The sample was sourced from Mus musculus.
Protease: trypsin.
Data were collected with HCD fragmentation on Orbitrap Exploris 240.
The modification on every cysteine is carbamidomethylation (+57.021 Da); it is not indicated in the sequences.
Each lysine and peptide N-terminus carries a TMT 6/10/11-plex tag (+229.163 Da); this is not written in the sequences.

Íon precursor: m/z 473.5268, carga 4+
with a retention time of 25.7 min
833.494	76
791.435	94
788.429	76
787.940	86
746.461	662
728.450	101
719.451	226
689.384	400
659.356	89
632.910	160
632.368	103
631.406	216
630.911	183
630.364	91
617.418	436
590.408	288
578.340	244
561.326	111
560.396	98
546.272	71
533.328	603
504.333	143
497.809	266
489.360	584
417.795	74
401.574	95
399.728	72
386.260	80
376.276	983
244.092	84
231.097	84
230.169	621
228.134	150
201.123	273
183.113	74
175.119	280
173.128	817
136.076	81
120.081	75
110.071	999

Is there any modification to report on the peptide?
None.

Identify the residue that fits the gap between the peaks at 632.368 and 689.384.
Between the peaks lies a gap of 57.016, matching glycine (G), for which the residue mass is 57.021.

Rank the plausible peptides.
#1 MVTAGHACTKK, confident, 99%

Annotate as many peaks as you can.
110.07: immonium H
230.17: whole tag
376.28: y1
401.57: y6^3
417.80: y3^2
497.81: y4^2
533.33: y5^2
561.33: b3
630.36: y7^2
632.37: b4
689.38: b5

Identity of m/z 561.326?
The ion observed at m/z 561.326 is b3. It represents the first 3 residues (MVT), charge 1+.

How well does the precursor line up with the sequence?
Theoretical m/z = 473.5270, thus error = -0.4 ppm.

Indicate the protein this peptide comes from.
Fructose-bisphosphate aldolase B (Aldob, Q91Y97), residues 233 to 243.